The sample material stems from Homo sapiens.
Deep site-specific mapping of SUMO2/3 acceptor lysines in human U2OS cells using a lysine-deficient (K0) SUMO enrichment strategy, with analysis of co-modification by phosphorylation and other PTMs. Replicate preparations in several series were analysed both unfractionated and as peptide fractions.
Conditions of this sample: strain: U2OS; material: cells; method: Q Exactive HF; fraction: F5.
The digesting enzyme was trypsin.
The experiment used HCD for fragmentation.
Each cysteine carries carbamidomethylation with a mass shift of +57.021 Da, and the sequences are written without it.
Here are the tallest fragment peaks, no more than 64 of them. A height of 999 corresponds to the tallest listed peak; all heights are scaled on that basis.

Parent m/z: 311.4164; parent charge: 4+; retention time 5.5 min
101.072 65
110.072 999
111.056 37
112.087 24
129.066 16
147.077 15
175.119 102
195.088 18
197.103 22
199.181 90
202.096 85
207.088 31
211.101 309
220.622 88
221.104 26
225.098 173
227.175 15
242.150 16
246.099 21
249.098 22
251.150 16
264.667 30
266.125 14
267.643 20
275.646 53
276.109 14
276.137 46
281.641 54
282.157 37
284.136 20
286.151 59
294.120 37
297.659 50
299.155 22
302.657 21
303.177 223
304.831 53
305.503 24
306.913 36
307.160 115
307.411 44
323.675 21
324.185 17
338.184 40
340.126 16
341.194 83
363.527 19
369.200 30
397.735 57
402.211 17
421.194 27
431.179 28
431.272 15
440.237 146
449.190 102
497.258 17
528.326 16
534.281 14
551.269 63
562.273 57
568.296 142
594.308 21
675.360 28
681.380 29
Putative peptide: HSSHLIQHQR
Conf.: very high
Mods: none; Monoisotopic mass: 1241.6378 Da; Measured neutral mass: 1241.636 Da; Order not fixed by the main ion series: S3-H4
Peak identities:
m/z 101.072: immonium Q
m/z 110.072: immonium H
m/z 112.087: immonium R-NH3
m/z 175.119: y1
m/z 197.103: a2
m/z 199.181: LI-CO internal
m/z 207.088: b2-H2O
m/z 220.622: y3^2
m/z 225.098: b2
m/z 227.175: LI internal
m/z 242.150: IQ internal
m/z 251.150: HL internal
m/z 266.125: QH internal
m/z 276.137: y4-NH3^2
m/z 281.641: b5^2
m/z 284.136: a3
m/z 286.151: y2-NH3
m/z 294.120: b3-H2O
m/z 303.177: y2
m/z 306.913: parent-H2O^4
m/z 307.160: parent-NH3^4
m/z 307.411: parent-NH3^4 M+1
m/z 338.184: b6^2
m/z 341.194: y5^2
m/z 369.200: y9^3
m/z 397.735: y6^2
m/z 402.211: b7^2
m/z 421.194: a4
m/z 431.179: b4-H2O
m/z 440.237: y3
m/z 449.190: b4
m/z 534.281: a5
m/z 551.269: y4-NH3
m/z 562.273: b5
m/z 568.296: y4
m/z 675.360: b6
m/z 681.380: y5